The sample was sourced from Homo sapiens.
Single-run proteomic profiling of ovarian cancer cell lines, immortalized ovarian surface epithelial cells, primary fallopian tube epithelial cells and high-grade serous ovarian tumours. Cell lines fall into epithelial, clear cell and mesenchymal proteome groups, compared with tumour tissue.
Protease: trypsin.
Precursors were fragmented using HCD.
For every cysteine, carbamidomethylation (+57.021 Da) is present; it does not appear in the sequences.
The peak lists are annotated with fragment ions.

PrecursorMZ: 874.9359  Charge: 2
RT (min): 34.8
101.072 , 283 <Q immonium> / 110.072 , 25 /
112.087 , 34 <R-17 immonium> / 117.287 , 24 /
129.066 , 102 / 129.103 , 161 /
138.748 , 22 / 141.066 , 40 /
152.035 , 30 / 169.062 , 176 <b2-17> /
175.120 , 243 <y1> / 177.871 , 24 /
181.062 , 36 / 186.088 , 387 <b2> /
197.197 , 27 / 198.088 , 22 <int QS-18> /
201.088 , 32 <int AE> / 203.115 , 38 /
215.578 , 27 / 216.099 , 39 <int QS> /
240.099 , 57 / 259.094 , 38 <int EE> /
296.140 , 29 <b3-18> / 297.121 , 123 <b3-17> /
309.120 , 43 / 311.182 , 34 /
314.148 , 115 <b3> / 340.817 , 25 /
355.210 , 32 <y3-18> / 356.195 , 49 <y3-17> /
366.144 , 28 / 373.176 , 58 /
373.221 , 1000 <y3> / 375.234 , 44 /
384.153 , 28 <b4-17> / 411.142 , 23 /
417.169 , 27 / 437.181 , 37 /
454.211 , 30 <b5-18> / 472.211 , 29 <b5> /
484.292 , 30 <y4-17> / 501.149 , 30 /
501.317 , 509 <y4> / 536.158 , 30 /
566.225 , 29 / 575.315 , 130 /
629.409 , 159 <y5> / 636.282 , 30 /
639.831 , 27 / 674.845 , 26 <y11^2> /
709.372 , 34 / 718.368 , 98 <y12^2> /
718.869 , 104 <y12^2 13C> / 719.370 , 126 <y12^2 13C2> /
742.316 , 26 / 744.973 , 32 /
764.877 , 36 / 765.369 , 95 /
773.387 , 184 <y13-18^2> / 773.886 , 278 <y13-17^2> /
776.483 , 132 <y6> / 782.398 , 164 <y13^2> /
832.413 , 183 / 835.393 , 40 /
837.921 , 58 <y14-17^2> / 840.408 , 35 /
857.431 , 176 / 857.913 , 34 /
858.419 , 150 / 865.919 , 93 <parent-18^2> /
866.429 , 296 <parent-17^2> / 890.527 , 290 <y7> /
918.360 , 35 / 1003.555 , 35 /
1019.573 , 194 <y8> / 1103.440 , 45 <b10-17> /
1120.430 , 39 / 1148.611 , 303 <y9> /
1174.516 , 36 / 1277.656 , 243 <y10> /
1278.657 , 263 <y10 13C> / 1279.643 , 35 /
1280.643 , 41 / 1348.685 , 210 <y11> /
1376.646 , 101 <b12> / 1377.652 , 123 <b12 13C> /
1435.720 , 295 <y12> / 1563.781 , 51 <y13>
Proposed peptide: GQQSAEEENFKKPTR 0.99
Theoretical neutral mass: 1747.8489 Da
Intensity explained: 76%
Bond coverage: 12 of 14
Precursor neutral mass: 1747.857 Da